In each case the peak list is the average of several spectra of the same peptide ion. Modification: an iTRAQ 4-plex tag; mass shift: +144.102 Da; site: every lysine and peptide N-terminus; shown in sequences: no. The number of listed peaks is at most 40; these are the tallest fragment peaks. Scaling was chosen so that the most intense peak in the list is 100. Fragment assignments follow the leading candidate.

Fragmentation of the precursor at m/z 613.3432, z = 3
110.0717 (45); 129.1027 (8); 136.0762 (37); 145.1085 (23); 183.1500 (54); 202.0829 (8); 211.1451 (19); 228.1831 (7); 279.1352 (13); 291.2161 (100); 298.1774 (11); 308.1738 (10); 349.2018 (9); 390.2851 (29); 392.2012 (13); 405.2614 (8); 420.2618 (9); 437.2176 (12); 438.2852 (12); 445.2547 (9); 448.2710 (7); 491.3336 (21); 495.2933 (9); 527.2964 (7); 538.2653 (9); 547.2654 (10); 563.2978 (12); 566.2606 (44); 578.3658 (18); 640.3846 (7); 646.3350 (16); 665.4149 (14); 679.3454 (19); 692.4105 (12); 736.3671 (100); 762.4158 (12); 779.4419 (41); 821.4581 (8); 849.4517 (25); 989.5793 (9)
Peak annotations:
ion	m/z
b5	736.3671
y1	291.2161
internal IP-CO	183.1500
b3	566.2606
y6	779.4419
imm Y	136.0762
y2	390.2851
b6	849.4517
intact tag	145.1085
y3	491.3336
b4	679.3454
internal IP	211.1451
y4	578.3658
b2	437.2176
y6-NH3	762.4158
y5	692.4105
internal PIS	298.1774
b1	308.1738
a3	538.2653
y8	989.5793
y8^2+	495.2933
a6	821.4581
internal SN	202.0829
Candidate sequences:
  YEEIGIPISNSTVK, 99%
Mods: only the fixed ones; Explained intensity: 75%; Order not shown by the fragments: P7-I8

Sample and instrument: The sample was taken from Plasmodium falciparum. The data were collected using HCD fragmentation.